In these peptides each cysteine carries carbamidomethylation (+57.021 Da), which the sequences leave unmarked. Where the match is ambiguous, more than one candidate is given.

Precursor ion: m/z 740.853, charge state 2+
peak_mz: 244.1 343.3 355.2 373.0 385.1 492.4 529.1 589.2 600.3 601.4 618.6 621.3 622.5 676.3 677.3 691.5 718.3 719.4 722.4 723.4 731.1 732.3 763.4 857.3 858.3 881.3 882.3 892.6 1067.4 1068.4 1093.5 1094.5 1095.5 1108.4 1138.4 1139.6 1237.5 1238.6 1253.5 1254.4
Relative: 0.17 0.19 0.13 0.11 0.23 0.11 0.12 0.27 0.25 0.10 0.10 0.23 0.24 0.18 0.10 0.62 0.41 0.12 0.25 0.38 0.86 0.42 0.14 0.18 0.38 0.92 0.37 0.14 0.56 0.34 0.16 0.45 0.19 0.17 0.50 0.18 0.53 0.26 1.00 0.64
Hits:
1. VKDAWYESEEPK, 0.99
Modifications: none
Molecular formula: C67H97N15O23
Matched intensity: 61%
Backbone bonds with an ion: 9 of 11
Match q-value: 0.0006
Protein match: Menaquinol:cytochrome c reductase iron-sulfur subunit (HNR31_001821, A0A7W0BYJ4)
Measured neutral mass: 1479.691 Da
Peak labels: 244.1 y2; 343.3 b3; 355.2 y3-H2O; 373.0 y3; 589.2 y5; 600.3 b5; 601.4 b5 isotope; 691.5 y11 2+; 718.3 y6; 719.4 y6 isotope; 763.4 b6; 881.3 y7; 882.3 y7 isotope; 1067.4 y8; 1068.4 y8 isotope; 1108.4 b9; 1138.4 y9; 1237.5 b10; 1238.6 b10 isotope; 1253.5 y10; 1254.4 y10 isotope

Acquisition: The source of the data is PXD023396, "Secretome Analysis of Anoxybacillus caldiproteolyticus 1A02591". organism=Thermaerobacillus caldiproteolyticus. Proteins were proteolysed with trypsin. The measurements used LTQ Orbitrap Elite as the mass spectrometer and CID for fragmentation. Fragment m/z values are accurate only to about 0.5.